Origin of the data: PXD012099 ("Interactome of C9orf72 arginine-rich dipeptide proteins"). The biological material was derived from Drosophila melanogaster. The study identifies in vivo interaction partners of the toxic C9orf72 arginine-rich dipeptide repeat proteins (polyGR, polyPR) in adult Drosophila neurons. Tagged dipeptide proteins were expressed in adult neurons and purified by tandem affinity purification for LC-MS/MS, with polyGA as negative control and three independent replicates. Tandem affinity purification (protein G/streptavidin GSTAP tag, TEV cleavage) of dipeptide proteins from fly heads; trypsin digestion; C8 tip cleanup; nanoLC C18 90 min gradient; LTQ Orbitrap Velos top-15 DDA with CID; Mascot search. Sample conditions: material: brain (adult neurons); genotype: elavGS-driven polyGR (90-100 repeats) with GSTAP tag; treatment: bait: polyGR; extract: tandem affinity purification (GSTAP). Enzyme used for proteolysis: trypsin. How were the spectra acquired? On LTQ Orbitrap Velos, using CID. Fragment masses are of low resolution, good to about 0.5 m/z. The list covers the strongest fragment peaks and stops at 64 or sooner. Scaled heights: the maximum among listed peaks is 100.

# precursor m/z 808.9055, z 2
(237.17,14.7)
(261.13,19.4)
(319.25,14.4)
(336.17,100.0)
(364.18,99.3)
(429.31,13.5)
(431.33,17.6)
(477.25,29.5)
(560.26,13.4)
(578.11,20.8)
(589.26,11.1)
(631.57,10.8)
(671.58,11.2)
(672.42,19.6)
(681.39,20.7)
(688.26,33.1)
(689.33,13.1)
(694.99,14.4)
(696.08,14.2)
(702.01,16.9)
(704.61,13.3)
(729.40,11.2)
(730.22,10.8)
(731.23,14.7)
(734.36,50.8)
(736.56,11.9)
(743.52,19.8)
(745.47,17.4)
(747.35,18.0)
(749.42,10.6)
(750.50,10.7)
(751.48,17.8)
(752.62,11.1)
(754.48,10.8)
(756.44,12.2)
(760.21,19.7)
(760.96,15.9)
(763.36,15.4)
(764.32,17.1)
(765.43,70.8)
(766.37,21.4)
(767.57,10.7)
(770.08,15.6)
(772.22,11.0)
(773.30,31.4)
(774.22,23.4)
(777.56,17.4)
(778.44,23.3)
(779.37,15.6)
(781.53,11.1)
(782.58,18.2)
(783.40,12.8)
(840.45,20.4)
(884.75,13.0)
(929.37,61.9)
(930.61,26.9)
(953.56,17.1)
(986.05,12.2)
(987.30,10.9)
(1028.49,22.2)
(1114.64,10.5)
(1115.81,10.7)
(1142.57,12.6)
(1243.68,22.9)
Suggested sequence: [Carbamidomethyl]-GC[Carbamidomethyl]VTNVEQGLAAVNK - 0.75
Observed mass: 1615.796 Da
Annotation:
261.13: y2+
431.33: y4+
589.26: b5+
672.42: y7+
688.26: b6+
689.33: b6+ isotope
929.37: y9+
1028.49: y10+
1142.57: y11+
1243.68: y12+